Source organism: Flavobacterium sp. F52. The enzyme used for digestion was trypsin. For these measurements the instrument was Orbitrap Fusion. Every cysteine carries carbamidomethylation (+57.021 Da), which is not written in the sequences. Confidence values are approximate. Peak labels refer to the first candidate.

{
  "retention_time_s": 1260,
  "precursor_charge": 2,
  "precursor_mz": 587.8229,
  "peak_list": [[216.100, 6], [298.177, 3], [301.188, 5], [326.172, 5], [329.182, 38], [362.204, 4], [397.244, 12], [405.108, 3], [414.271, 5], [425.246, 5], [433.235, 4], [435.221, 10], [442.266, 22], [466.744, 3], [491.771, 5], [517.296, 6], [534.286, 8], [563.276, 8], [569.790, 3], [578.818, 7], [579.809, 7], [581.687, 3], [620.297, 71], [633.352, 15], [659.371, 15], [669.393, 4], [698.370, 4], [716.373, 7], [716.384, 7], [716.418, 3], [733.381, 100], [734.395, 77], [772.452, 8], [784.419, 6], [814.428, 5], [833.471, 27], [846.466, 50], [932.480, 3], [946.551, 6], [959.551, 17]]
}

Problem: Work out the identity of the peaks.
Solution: b2 = 216.100; a3 = 301.188; b3 = 329.182; a4 = 414.271; b4-NH3 = 425.246; y5 = 435.221; b4 = 442.266; y6 = 563.276; p-H2O++ = 578.818; y7 = 620.297; y8 = 733.381; y9 = 846.466; y10 = 959.551

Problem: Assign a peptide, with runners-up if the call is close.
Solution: {"TNLIIGQSGSGK": 0.99}

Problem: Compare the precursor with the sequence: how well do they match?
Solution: Theoretical m/z = 587.8250, thus error = -3.5 ppm.